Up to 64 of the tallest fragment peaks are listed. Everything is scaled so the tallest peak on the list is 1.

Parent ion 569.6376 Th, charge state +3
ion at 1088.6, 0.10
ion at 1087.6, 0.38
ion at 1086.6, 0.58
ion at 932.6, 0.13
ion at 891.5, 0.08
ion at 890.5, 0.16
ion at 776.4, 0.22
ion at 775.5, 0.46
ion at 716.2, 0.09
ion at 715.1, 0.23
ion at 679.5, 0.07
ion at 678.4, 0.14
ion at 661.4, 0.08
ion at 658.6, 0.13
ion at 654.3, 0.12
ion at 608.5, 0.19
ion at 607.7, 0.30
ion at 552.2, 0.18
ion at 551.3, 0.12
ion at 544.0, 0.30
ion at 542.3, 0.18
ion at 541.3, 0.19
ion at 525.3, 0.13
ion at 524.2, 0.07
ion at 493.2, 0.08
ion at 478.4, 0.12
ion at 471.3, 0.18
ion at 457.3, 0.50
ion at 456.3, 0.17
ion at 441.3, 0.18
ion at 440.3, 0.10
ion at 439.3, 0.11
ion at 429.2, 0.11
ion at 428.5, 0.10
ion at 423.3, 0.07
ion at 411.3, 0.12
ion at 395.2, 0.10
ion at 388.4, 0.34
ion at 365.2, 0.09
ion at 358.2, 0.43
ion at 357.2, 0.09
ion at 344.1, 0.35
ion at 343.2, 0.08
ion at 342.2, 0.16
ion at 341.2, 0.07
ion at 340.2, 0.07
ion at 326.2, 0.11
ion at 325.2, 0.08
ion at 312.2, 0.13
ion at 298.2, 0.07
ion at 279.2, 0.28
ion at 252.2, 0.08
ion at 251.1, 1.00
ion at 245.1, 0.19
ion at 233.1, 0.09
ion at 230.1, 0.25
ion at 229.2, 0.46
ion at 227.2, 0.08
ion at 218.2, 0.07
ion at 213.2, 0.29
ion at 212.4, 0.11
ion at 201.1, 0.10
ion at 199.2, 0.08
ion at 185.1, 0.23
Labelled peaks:
218.2 → y2
365.2 → y3
478.4 → y4
678.4 → y6
775.5 → y7
388.4 → y7(2+)
890.5 → y8
1086.6 → y10
544.0 → y10(2+)
658.6 → y12(2+)
715.1 → y13(2+)
279.2 → b2
493.2 → b4
932.6 → b8
201.1 → y2-NH3
661.4 → y6-NH3
251.1 → a2
679.5 → y6 isotope
776.4 → y7 isotope
891.5 → y8 isotope
1087.6 → y10 isotope
Candidate sequences:
  DYITKPVDPAELFAK	99%
Mods: none | Molecular formula: C80H123N17O24 | Explained intensity: 42% | Bond coverage: 10 of 14 | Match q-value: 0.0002 | Measured neutral mass: 1705.891 Da | Residues the ladder does not order: D1-Y2, P6-V7, A10-E11, A14-K15

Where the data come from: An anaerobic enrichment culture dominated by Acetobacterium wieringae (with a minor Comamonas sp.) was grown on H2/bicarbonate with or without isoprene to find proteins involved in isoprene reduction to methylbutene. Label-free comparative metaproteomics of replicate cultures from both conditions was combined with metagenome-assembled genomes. The sample: organism: enrichment culture (Acetobacterium wieringae and Comamonas sp.); material: cells; medium: H2/bicarbonate minimal medium; treatment: no isoprene; time: 10 days. Proteolytic enzyme: trypsin. Note that the data were acquired on Orbitrap Fusion Lumos with HCD fragmentation. Low-resolution MS/MS; allow 0.5 m/z on fragment masses.